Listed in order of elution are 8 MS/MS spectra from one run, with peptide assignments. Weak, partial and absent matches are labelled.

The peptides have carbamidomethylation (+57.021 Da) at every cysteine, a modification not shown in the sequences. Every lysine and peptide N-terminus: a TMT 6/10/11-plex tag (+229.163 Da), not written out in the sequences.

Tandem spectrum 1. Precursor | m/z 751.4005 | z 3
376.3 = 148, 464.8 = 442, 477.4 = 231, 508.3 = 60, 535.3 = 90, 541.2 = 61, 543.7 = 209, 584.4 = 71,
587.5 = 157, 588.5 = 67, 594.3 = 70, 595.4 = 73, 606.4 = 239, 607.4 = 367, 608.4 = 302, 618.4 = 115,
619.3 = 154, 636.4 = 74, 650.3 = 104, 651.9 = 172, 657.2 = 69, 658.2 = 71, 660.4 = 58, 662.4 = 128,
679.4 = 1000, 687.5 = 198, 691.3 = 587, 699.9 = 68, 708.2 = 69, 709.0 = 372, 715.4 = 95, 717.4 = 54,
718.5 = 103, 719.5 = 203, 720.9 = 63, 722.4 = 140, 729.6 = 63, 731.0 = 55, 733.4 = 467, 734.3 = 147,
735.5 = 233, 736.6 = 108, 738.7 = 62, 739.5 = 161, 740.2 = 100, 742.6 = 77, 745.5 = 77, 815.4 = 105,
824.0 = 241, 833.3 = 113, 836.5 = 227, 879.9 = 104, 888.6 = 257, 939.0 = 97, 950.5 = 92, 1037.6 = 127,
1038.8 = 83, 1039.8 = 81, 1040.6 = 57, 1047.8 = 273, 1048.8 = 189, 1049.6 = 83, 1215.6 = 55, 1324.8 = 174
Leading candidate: KPEN(deam)SAESNTEETK
How sure: almost certain, 98%
Monoisotopic mass: 2251.1788 Da
Share of listed intensity explained: 38%
Cleavages seen: 10 of 13
Species: Homo sapiens
Measured neutral mass: 2251.180 Da
Residues the ladder does not order: P2-N4, A6-E7
What each peak is:
376.3,y_1
464.8,b_4++
477.4,y_2
508.3,b_5++
587.5,b_1
606.4,y_3
619.3,y_9++
651.9,b_8++
709.0,b_9++
717.4,y_4-H2O
718.5,y_4-NH3
735.5,y_4
736.6,y_4 M+1
745.5,p-H2O+++
824.0,b_11++
836.5,y_5
888.6,b_12++
939.0,b_13++
950.5,y_6
1037.6,y_7
1038.8,y_7 M+1
1215.6,b_7
1324.8,y_10

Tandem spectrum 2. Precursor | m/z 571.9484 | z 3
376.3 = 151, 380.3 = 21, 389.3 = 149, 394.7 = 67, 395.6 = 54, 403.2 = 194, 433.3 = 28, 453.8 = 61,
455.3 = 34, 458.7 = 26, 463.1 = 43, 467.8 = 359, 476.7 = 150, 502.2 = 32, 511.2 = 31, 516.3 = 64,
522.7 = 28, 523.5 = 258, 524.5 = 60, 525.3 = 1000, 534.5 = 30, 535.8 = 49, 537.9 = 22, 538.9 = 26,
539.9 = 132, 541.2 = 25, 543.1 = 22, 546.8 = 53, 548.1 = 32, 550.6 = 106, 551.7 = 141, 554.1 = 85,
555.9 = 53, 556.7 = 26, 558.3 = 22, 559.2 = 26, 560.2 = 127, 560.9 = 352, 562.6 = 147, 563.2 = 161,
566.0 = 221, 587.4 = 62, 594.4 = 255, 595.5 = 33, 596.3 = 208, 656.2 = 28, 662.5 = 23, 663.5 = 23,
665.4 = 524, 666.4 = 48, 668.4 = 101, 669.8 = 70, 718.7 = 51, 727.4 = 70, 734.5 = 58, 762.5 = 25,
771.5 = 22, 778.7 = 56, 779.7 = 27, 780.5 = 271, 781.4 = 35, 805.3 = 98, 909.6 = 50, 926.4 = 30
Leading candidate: YCDHEN(deam)AAFK
How sure: almost certain, 98%
Monoisotopic mass: 1712.8234 Da
Share of listed intensity explained: 65%
Cleavages seen: 7 of 9
Measured neutral mass: 1712.823 Da
Residues the ladder does not order: Y1-D3
What each peak is:
376.3,y_1
403.2,b_4++
455.3,y_6++
467.8,b_5++
523.5,y_2
524.5,y_2 M+1
525.3,a_2 or b_6++
551.7,b_7-H2O++
560.9,b_7++
566.0,p-H2O+++
594.4,y_3
595.5,y_3 M+1
596.3,b_8++
665.4,y_4
666.4,y_4 M+1
668.4,b_3
669.8,b_9++
780.5,y_5
781.4,y_5 M+1
805.3,b_4
909.6,y_6

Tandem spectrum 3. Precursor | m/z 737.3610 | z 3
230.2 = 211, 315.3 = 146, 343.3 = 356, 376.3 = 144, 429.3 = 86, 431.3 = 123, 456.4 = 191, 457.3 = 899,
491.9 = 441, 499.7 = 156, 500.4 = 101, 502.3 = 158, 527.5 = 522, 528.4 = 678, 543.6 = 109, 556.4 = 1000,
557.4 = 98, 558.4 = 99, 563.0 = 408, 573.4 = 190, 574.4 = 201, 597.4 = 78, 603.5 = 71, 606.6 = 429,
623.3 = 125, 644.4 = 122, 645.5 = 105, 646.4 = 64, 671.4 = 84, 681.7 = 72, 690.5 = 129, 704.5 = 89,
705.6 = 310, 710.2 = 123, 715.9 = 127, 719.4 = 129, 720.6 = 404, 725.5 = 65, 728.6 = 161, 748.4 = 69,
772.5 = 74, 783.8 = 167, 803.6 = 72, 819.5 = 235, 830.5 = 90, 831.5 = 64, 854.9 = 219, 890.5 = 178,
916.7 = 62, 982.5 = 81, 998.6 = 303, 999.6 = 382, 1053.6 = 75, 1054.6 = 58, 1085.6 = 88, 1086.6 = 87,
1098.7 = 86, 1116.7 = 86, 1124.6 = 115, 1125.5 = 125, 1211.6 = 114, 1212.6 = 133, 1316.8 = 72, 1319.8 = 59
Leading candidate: DM(ox)GAQYAAASPAWAAAQQR at M+1
How sure: highly likely, 95%
Monoisotopic mass: 2208.0585 Da
Share of listed intensity explained: 35%
Cleavages seen: 11 of 18
Species: Homo sapiens
Measured neutral mass: 2209.061 Da (M+1 peak)
Residues the ladder does not order: D1-Q5, P11-A12, Q17-R19
What each peak is:
431.3,y_3
456.4,b_6++
491.9,b_7++ or b_2
499.7,y_9++
502.3,y_4
527.5,b_8++
543.6,y_10++
563.0,b_9++
573.4,y_5
597.4,b_10-H2O++
606.6,b_10++
644.4,y_6
690.5,b_12++
748.4,b_5
783.8,b_13++
830.5,y_7
982.5,b_7
998.6,y_9
1053.6,b_8
1054.6,b_8 M+1
1085.6,y_10
1124.6,b_9
1211.6,b_10

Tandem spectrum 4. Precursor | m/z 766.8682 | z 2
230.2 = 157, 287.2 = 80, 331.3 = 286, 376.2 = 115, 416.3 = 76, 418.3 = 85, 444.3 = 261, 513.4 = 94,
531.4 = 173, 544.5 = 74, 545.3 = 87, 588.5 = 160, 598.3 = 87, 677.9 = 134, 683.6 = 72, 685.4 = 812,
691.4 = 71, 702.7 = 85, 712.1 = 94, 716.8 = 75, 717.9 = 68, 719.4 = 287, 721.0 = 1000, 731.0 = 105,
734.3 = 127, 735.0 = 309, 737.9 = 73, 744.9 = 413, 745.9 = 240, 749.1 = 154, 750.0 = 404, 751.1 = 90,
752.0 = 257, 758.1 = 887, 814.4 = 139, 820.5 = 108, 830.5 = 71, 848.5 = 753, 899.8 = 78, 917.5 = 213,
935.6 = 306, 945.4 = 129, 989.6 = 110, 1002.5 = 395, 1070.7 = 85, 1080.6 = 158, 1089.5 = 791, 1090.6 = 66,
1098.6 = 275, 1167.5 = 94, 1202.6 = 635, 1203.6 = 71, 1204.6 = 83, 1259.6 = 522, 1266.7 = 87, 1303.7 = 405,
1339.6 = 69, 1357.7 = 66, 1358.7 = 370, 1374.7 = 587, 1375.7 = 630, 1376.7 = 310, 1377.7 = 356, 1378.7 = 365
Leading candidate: none found
Measured neutral mass: 1531.722 Da

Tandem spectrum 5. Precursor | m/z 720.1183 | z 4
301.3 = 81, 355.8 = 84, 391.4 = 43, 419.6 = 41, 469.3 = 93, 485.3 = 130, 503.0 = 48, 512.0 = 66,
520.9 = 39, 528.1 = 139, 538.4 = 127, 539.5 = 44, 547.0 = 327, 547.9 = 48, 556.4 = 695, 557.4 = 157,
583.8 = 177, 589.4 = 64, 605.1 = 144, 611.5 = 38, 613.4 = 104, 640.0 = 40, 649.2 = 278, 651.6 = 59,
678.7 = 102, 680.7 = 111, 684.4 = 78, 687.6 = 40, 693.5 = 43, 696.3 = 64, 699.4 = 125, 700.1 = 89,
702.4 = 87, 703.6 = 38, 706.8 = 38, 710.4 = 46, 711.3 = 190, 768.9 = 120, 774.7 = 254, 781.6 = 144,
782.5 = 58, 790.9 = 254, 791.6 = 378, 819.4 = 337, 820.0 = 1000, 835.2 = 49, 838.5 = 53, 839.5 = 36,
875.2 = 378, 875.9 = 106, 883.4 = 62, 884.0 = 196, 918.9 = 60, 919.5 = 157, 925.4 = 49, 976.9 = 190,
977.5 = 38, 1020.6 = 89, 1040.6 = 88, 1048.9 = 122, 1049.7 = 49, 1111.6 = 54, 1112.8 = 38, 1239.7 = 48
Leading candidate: APASPGAGSDAQGPQFGWDHSLHK at M+1
How sure: almost certain, 98%
Monoisotopic mass: 2875.4407 Da
Share of listed intensity explained: 50%
Cleavages seen: 13 of 23
Species: Homo sapiens
Measured neutral mass: 2876.444 Da (M+1 peak)
Residues the ladder does not order: P2-A3, P5-G6, P14-Q15, G17-K24
What each peak is:
301.3,b_1
355.8,b_6++
469.3,b_3
538.4,b_4-H2O
539.5,b_4-H2O M+1
547.0,y_12+++
556.4,b_4
557.4,b_4 M+1
605.1,y_8++
649.2,b_13++
678.7,y_9++
680.7,y_16+++
699.4,y_17+++
710.4,b_6
774.7,y_20+++
781.6,b_7
782.5,b_7 M+1
790.9,y_11++
819.4,y_12++
838.5,b_8
839.5,b_8 M+1
883.4,y_13++
918.9,y_14++
925.4,b_9
976.9,y_15++
1040.6,b_10
1048.9,y_17++
1111.6,b_11
1239.7,b_12

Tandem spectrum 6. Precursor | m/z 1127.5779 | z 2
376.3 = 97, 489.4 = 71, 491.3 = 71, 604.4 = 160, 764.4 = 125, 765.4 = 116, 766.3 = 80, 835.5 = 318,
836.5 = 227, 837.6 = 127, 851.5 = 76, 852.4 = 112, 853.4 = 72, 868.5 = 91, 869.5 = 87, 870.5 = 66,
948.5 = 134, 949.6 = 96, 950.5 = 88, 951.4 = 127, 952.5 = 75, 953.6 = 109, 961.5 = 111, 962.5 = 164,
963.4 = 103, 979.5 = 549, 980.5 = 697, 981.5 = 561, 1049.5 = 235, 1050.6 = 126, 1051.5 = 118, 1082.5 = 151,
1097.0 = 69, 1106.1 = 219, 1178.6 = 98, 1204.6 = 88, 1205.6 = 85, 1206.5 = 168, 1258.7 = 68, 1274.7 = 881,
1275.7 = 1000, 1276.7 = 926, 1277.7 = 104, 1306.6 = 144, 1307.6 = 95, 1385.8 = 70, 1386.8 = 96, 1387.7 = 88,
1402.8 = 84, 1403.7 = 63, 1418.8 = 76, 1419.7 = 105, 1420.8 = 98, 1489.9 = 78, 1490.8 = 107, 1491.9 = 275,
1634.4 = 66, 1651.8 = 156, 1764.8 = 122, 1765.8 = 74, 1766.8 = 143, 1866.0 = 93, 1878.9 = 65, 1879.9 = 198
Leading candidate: CTLCSQPGATIGCEIK at M+1
How sure: highly likely, 90%
Also possible: CTLCSQ(deam)PGATIGCEIK (less likely, 5%)
The 1 Da shift has two readings: isotope or deamidation.
Monoisotopic mass: 2252.1369 Da
Share of listed intensity explained: 35%
Cleavages seen: 10 of 15
Species: Homo sapiens
Measured neutral mass: 2253.141 Da (M+1 peak)
Residues the ladder does not order: C1-T2, P7-A9, G12-E14
What each peak is (top candidate):
376.3,y_1
489.4,y_2
491.3,b_2
604.4,b_3
764.4,b_4
835.5,y_5
851.5,b_5
948.5,y_6
949.6,y_6 M+1
961.5,b_6-H2O
962.5,b_6-NH3
963.4,b_6-NH3 M+1
979.5,b_6
1049.5,y_7
1050.6,y_7 M+1
1204.6,b_9
1274.7,y_10
1385.8,y_11-NH3
1402.8,y_11
1403.7,y_11 M+1
1418.8,b_11
1489.9,y_12
1764.8,b_14
1765.8,b_14 M+1

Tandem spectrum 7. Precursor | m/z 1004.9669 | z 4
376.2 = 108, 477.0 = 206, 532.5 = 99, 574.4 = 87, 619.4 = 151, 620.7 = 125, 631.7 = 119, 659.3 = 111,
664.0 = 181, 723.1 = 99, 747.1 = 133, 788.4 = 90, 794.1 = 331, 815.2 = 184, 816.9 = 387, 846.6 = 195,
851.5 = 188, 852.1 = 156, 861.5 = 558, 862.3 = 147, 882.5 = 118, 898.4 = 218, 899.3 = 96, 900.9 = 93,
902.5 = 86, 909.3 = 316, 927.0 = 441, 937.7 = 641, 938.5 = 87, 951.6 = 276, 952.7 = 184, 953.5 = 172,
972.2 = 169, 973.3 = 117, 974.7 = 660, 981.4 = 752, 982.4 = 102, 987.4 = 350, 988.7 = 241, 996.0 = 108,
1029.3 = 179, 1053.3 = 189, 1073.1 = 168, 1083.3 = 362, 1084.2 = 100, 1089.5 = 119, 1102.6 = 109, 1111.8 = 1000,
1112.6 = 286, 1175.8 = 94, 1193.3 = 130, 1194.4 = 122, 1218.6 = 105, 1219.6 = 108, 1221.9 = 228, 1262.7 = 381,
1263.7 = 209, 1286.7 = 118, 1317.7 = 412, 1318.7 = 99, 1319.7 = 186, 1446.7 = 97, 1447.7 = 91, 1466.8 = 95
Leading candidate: QGSGSSQPMEVQ(deam)EGYGFGSGDDPYSSAEPHVSGVK
How sure: about even, 60%
Also possible: Q(deam)GSGSSQPMEVQEGYGFGSGDDPYSSAEPHVSGVK (less likely, 25%); QGSGSSQ(deam)PMEVQEGYGFGSGDDPYSSAEPHVSGVK (less likely, 5%)
The doubt is over which residue is modified.
Species: Homo sapiens
Measured neutral mass: 4015.838 Da
What each peak is (top candidate):
376.2,y_1
477.0,y_7++
532.5,y_3
619.4,y_4
664.0,y_11++
794.1,y_13++
816.9,b_14++
851.5,y_14++
861.5,b_7
862.3,b_7 M+1
900.9,y_24+++
909.3,y_15++
937.7,y_16++
981.4,y_17++
1029.3,b_18++
1083.3,y_19++
1089.5,b_9
1111.8,y_20++
1193.3,y_21++
1218.6,b_10
1317.7,b_11
1318.7,b_11 M+1
1446.7,b_12
1447.7,b_12 M+1

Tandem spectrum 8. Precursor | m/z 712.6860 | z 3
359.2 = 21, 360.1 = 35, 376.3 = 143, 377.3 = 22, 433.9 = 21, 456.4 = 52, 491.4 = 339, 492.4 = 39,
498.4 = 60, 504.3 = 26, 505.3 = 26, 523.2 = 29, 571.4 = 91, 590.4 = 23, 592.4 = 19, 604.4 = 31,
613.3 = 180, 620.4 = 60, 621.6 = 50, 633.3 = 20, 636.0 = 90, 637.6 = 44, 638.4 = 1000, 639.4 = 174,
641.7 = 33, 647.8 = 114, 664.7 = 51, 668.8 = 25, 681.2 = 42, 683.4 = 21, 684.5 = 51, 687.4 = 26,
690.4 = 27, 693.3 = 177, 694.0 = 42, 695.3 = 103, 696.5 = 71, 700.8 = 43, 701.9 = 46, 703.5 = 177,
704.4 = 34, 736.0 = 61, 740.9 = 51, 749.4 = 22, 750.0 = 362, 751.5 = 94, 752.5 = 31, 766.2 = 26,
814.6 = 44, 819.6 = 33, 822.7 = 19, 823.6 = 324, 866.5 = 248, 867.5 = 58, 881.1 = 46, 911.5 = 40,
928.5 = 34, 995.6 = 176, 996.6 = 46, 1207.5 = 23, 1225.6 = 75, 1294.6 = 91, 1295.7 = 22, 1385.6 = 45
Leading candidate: LCSLYEN(deam)DCIFDK
How sure: highly likely, 95%
Monoisotopic mass: 2135.0321 Da
Share of listed intensity explained: 76%
Cleavages seen: 9 of 12
Measured neutral mass: 2135.036 Da
Residues the ladder does not order: L1-S3, N7-D8
What each peak is:
376.3,y_1
377.3,y_1 M+1
456.4,y_5++
491.4,y_2
492.4,y_2 M+1
498.4,b_6++
571.4,y_7++
590.4,b_3
613.3,b_8++
620.4,y_3-H2O
636.0,y_8++
638.4,y_3
639.4,y_3 M+1
693.3,b_9++
703.5,b_4
704.4,b_4 M+1
740.9,b_10-H2O++
750.0,b_10++
751.5,y_4
752.5,y_4 M+1
823.6,b_11++
866.5,b_5
867.5,b_5 M+1
881.1,b_12++
911.5,y_5
995.6,b_6
996.6,b_6 M+1
1207.5,b_8-H2O
1225.6,b_8
1385.6,b_9

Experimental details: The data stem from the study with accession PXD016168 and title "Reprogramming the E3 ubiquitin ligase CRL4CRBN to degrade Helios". Organism of origin: Homo sapiens. Sample details: run type: fraction series; strain: Jurkat; material: cells; health: T-cell acute lymphoblastic leukemia cell line; time: 4 hours; tmt channels: vehicle (DMSO) x3, ALV1 1 µM, ALV2 1 µM; fraction: 24. Protease: trypsin. Instrument and fragmentation method: Orbitrap Fusion Lumos, CID. Fragment m/z values are accurate only to about 0.5.